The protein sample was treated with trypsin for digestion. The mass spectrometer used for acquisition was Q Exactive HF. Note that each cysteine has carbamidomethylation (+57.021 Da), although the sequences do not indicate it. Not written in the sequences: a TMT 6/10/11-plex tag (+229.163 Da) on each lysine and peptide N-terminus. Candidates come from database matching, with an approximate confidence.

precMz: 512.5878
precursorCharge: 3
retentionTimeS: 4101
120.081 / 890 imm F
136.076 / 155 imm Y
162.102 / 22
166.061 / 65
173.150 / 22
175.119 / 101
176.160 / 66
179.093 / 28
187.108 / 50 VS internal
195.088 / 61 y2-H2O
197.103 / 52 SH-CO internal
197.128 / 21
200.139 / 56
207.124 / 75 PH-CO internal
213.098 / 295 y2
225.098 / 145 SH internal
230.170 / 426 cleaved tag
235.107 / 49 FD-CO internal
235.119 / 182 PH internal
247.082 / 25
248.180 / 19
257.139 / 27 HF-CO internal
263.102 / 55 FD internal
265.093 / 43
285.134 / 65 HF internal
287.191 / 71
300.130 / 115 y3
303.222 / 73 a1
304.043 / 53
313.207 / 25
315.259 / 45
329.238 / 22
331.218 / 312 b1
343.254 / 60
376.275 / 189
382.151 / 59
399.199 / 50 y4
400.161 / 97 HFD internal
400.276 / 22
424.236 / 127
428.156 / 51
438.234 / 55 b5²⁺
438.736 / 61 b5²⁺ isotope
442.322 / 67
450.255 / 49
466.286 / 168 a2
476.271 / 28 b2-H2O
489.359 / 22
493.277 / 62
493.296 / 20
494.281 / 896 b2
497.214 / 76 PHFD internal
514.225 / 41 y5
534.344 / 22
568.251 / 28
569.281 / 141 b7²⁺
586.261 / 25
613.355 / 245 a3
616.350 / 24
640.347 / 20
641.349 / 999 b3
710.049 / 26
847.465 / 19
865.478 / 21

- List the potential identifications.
  TYFPHFDVSHG (99%)

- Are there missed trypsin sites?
  None were missed.